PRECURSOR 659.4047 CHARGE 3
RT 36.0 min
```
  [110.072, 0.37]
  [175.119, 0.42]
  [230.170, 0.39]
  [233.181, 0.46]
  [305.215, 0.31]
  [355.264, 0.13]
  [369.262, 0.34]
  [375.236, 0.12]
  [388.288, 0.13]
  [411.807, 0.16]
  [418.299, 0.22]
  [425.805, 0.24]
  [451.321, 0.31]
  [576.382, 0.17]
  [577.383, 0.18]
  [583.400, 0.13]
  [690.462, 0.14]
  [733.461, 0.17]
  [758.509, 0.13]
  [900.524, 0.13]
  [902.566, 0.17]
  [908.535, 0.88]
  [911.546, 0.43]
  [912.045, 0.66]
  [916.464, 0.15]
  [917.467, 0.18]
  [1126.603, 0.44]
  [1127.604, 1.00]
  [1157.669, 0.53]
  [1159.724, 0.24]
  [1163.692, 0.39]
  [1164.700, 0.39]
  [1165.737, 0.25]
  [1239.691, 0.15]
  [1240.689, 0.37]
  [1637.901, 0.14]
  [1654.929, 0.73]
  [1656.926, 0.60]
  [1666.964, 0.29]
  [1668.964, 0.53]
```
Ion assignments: y(1) +R (175.12), y(3) +LS (375.24), y(7) (916.46), y(9) +PI (1126.60), y(10) +L (1239.69), b(1)^2 +(+304.21)-K(+304.21) (369.26), b(2)^2 +L (425.81), Imm-H (110.07), intact tag (305.22), y(7) 13C (917.47)
Match: (+304.21)-K(+304.21)LPIQEFHLSR
Estimated probability: 0.99
Also possible: -
Modifications: a TMTpro tag on the N-terminus and a TMTpro tag on K1; Error: +3.0 ppm; Cleavages seen: 5 of 10; Protein: Flap endonuclease 1 (FEN1, P39748); Taxon: Homo sapiens; Precursor neutral mass: 1975.192 Da

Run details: Organism: Homo sapiens. Sample details: material: cells; health: childhood B cell precursor acute lymphoblastic leukemia; extract: soluble protein after heat treatment; fraction: 56. Digestion: trypsin. Which instrument and fragmentation? Q Exactive HF and HCD.